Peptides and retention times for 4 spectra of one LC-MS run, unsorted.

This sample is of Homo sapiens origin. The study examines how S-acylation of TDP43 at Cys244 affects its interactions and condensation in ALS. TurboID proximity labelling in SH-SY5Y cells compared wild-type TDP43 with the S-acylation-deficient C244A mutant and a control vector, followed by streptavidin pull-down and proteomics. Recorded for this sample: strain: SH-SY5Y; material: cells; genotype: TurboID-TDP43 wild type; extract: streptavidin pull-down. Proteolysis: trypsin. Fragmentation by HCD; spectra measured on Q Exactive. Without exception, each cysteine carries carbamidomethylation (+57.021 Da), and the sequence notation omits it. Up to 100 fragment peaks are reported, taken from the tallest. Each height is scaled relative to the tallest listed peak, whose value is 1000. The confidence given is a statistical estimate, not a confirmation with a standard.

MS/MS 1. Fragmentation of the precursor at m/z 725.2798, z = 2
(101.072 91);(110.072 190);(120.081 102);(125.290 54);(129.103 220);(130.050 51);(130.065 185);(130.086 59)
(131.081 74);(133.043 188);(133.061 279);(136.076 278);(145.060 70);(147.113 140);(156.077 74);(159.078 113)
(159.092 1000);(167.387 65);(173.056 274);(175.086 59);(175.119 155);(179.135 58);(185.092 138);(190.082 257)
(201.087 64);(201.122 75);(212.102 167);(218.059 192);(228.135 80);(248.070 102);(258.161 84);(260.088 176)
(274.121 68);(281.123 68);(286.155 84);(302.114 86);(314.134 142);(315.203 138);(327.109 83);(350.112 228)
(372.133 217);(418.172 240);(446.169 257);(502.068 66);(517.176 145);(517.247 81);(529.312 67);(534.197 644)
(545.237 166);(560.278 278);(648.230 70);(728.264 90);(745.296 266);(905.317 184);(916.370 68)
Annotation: y1 (133.061), y2 (190.082), y3 (350.112), y5 (534.197), y6 (648.230), y7 (745.296), y8 (905.317), b2 (145.060), b3 (260.088), b4 (446.169), b5 (545.237), b8 (916.370), y2-NH3 (173.056), y5-NH3 (517.176), y7-NH3 (728.264), a4 (418.172), internal PS (185.092), internal PN (212.102), internal CG (218.059), internal SC (248.070), internal WV-CO (258.161), internal DW-CO (274.121), internal WV (286.155), internal DW (302.114), internal CPN (372.133), imm. C(cam) (133.043), imm. W (159.092)
Peptide: SGDWVCPNPSCGN
Confidence: 99%
Elution time: 31.3 minutes

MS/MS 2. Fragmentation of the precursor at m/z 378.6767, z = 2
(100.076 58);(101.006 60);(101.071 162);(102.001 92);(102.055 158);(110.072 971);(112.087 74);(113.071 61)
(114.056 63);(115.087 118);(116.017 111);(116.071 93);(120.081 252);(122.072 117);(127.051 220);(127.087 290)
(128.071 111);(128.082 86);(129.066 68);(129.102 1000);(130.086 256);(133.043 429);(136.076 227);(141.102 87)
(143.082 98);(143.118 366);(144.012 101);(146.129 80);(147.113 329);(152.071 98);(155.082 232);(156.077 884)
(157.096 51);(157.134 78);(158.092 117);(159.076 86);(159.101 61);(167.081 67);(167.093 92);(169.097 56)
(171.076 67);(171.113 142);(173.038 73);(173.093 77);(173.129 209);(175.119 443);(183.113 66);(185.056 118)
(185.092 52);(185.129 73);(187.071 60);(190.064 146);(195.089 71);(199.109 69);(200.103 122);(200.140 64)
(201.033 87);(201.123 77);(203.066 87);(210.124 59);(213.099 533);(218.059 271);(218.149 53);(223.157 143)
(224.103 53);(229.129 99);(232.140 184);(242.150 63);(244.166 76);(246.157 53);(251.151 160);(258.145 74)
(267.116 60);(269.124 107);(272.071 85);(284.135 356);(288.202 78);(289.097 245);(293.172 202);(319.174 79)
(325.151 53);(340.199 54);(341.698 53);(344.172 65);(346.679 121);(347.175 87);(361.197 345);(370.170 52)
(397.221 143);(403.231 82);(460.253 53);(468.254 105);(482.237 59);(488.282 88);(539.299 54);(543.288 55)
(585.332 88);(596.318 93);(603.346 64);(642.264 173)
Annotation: y1 (156.077), y2 (213.099), y3 (284.135), y4 (397.221), y5 (468.254), y6 (539.299), y7 (596.318), b2 (218.059), b3 (289.097), y2-H2O (195.089), a1 (133.043), a2 (190.064), prec-NH3 2+ (370.170), internal GAA (200.103), internal LAG (242.150), imm. H (110.072)
Peptide: CGAALAGH
Confidence: 99%
Elution time: 11.0 minutes

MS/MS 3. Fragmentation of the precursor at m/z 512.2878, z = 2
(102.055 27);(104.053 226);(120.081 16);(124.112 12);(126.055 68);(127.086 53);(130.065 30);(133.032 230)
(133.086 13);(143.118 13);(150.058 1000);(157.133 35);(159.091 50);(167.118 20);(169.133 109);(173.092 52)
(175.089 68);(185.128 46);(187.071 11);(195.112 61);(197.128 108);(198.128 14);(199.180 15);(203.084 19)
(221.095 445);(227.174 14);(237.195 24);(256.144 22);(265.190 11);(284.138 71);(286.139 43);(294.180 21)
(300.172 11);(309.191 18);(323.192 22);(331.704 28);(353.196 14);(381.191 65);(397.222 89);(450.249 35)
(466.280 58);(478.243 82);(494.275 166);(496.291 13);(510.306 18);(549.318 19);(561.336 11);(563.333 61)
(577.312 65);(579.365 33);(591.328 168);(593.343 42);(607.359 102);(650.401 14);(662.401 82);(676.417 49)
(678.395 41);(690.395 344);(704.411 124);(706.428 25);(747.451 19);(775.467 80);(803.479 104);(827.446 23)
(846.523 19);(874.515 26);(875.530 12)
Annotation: y1 (150.058), y2 (221.095), y7 (827.446), b2 (197.128), b3 (294.180), b5 (577.312), b6 (690.395), b7 (803.479), b8 (874.515), y2-H2O (203.084), a2 (169.133), a5 (549.318), a6 (662.401), a8 (846.523), internal IA-CO (157.133), internal PP-CO (167.118), internal IA (185.128), internal PP (195.112), internal LI-CO (199.180), internal LI (227.174), internal PW-CO (256.144), internal PW (284.138), internal WL (300.172), internal PPW (381.191), internal PWL (397.222), internal PPPW (478.243), internal PPWL (494.275), internal PWLI (510.306), internal PPPWL (591.328), internal PPWLI (607.359), internal PPWLIA (678.395), internal PPPWLI (704.411), imm. M (104.053), imm. W (159.091)
Peptide: VPPPWLIAM
Confidence: 99%
Elution time: 52.0 minutes

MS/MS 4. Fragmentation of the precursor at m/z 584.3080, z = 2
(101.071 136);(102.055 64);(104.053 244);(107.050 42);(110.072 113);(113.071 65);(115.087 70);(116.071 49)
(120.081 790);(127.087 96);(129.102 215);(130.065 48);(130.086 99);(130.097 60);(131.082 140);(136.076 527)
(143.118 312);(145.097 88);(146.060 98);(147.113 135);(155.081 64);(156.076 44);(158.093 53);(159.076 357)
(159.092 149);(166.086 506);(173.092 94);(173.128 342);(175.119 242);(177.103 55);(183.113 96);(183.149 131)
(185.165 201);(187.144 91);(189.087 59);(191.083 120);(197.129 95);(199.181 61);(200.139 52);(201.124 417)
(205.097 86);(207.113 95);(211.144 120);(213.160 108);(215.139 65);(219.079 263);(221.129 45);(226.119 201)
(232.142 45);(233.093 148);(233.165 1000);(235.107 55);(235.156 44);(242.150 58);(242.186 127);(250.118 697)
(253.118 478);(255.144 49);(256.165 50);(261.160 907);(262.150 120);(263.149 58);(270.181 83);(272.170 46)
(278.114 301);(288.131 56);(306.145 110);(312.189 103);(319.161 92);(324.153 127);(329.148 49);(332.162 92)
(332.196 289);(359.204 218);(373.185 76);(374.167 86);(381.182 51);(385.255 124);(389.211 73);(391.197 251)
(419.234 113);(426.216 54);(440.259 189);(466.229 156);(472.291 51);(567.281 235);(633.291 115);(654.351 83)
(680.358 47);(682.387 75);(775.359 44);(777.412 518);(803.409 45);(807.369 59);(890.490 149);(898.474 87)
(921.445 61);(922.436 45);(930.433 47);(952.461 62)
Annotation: y1 (147.113), y3 (319.161), y4 (466.229), y5 (567.281), y6 (680.358), y7 (777.412), y7 2+ (389.211), y8 (890.490), b2 (278.114), b3 (391.197), y1-H2O (129.102), y1-NH3 (130.086), b3-H2O (373.185), b3-NH3 (374.167), a2 (250.118), internal TFG (306.145), internal PIT (312.189), imm. F (120.081), imm. Y (136.076)
Peptide: NYLPITFGDK
Confidence: 99%
Elution time: 45.8 minutes